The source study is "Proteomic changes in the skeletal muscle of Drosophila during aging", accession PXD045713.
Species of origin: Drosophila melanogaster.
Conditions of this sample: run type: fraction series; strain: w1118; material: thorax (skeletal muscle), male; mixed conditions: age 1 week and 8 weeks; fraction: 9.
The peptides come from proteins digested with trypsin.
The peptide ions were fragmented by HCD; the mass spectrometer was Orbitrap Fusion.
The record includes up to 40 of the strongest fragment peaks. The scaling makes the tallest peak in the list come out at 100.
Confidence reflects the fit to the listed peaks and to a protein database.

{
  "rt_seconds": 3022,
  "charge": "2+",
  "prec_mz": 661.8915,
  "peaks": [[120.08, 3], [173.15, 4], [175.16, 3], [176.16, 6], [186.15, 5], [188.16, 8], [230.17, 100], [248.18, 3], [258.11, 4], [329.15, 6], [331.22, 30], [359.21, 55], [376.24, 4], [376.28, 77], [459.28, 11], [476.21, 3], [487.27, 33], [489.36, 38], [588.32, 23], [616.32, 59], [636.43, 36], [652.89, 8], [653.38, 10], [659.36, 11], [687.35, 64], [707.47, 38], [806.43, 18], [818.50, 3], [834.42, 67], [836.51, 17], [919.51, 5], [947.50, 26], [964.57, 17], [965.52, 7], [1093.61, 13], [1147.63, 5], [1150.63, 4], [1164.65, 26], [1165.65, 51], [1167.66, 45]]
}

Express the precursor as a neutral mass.
Neutral mass: 1321.768 Da; formula: (m/z − 1.00728) × 2.

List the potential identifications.
(tmt)-EQEAFIK(tmt) (confidence 99%)

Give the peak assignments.
  120.08 immonium F
  230.17 intact tag
  258.11 int. QE
  329.15 int. QEA
  331.22 a1
  359.21 b1
  376.28 y1
  459.28 a2
  476.21 int. QEAF
  487.27 b2
  489.36 y2
  588.32 a3
  616.32 b3
  636.43 y3
  652.89 prec-H2O²⁺
  653.38 prec-NH3²⁺
  659.36 a4
  687.35 b4
  707.47 y4
  806.43 a5
  818.50 y5-H2O
  834.42 b5
  836.51 y5
  919.51 a6
  947.50 b6
  964.57 y6

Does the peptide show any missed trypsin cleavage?
None.

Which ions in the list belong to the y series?
y1, y2, y3, y4, y5 and y6.